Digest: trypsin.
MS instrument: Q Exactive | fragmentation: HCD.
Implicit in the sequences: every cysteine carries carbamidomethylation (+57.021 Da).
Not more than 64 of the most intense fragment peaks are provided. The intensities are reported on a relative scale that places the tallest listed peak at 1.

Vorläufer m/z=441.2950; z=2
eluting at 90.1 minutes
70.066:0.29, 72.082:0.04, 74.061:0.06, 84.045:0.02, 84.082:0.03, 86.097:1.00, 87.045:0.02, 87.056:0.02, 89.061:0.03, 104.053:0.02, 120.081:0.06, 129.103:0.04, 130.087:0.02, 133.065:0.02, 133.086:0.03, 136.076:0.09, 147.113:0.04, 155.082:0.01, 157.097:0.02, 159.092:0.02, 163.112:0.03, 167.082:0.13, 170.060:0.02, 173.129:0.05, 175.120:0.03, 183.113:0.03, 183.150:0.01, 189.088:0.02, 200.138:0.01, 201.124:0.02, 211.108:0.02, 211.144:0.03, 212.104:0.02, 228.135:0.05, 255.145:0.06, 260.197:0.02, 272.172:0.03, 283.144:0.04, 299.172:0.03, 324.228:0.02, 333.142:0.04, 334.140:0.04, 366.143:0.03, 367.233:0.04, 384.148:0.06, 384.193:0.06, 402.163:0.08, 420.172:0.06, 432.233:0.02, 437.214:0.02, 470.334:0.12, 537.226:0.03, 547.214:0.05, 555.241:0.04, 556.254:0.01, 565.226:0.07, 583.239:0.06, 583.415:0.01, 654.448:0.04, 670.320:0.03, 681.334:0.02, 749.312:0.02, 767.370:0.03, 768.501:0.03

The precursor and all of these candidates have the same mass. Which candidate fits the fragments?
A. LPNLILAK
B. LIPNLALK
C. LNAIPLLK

The answer is C. Matched b and y ion counts: 3 for A, 4 for B and 8 for C.

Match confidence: near certain
Labelled peaks: 86.097 [imm(L/I)]; 70.066 [imm(P)]; 470.334 [y(4)]; 228.135 [b(2)]; 129.103 [y(1)-H2O]; 147.113 [y(1)]; 654.448 [y(6)]; 299.172 [b(3)]; 768.501 [y(7)]; 211.144 [IP internal]; 84.082 [imm(K-NH3)]; 130.087 [y(1)-NH3]; 211.108 [b(2)-NH3]; 324.228 [IPL internal]; 260.197 [y(2)]; 87.056 [imm(N)]; 200.138 [a(2)]; 583.415 [y(5)]; 183.150 [IP-CO internal]